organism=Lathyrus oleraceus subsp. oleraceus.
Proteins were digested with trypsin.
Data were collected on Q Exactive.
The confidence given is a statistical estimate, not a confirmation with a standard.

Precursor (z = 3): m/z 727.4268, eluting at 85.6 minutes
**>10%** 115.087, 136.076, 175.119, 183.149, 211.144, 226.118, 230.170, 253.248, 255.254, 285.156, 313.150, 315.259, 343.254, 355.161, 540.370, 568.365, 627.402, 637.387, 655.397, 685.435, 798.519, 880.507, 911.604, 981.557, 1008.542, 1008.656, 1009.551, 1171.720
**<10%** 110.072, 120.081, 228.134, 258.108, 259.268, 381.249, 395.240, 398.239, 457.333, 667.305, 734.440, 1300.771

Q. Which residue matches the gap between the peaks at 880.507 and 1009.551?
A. Subtraction gives 129.044, which matches the residue mass of glutamate (E) (129.043).

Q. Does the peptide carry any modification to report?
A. Yes. What should be reported: a TMT 6/10/11-plex tag on the N-terminus.

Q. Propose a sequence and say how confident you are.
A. [+229.1629]-LPQSPQEYPILGLNLLR
Est. probability: 99%

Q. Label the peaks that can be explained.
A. 175.119 -> y1; 685.435 -> y6; 798.519 -> y7; 911.604 -> y8; 1008.656 -> y9; 1171.720 -> y10; 1300.771 -> y11; 343.254 -> b1; 568.365 -> b3; 655.397 -> b4; 880.507 -> b6; 1009.551 -> b7; 637.387 -> b4-18; 734.440 -> b5-18; 315.259 -> a1; 540.370 -> a3; 627.402 -> a4; 981.557 -> a7; 183.149 -> int PI-28; 211.144 -> int PI; 226.118 -> int PQ; 228.134 -> int LN; 258.108 -> int QE; 285.156 -> int GLN; 313.150 -> int PQS; 355.161 -> int PQE; 381.249 -> int PILG; 398.239 -> int LGLN; 667.305 -> int PQSPQE; 136.076 -> imm(Y); 230.170 -> cleaved tag